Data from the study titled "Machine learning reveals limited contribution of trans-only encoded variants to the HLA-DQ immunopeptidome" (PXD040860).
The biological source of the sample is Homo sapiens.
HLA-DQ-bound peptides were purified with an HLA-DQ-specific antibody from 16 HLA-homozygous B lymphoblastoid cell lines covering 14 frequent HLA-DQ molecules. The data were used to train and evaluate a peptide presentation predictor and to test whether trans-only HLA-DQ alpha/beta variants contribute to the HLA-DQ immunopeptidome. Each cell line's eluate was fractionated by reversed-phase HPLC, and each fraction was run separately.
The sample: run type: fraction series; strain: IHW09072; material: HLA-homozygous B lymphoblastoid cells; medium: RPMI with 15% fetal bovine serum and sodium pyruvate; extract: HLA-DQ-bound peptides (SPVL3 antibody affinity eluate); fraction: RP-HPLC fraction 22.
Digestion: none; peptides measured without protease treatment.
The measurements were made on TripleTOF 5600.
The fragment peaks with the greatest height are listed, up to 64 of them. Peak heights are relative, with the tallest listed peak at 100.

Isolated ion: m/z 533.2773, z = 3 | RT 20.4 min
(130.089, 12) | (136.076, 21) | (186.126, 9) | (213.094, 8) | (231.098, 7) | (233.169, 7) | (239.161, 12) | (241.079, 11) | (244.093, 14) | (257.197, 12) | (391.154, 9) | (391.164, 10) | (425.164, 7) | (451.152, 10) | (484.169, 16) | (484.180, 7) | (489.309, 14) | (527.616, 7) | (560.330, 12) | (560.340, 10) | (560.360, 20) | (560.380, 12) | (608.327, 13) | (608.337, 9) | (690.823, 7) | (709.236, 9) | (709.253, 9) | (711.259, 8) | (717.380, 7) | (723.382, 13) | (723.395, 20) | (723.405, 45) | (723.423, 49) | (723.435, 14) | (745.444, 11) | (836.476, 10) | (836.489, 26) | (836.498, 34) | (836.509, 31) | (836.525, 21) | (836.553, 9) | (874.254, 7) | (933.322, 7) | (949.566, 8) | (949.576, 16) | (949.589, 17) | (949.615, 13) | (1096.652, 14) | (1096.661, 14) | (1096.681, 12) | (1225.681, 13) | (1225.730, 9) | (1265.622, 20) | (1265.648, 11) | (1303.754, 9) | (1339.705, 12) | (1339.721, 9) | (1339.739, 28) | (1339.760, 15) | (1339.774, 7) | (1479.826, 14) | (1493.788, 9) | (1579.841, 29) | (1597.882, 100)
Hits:
1) EENEFILYAVRKS (prob. 0.99)
Calculated monoisotopic mass: 1596.8148 Da
Mass error: -2.9 ppm
Share of listed intensity explained: 26%
Bond coverage: 8 of 12
From protein: Sortilin-related receptor (SORL1, Q92673)
Residues: 756-768
What each peak is:
| m/z | ion |
|---|---|
| 489.309 | y4 |
| 560.360 | y5 |
| 723.423 | y6 |
| 836.498 | y7 |
| 949.589 | y8 |
| 1096.652 | y9 |
| 1225.681 | y10 |
| 1339.739 | y11 |
| 241.079 | b2-18 |
| 484.169 | b4-18 |
| 231.098 | a2 |
| 391.164 | int(NEF) |
| 136.076 | imm(Y) |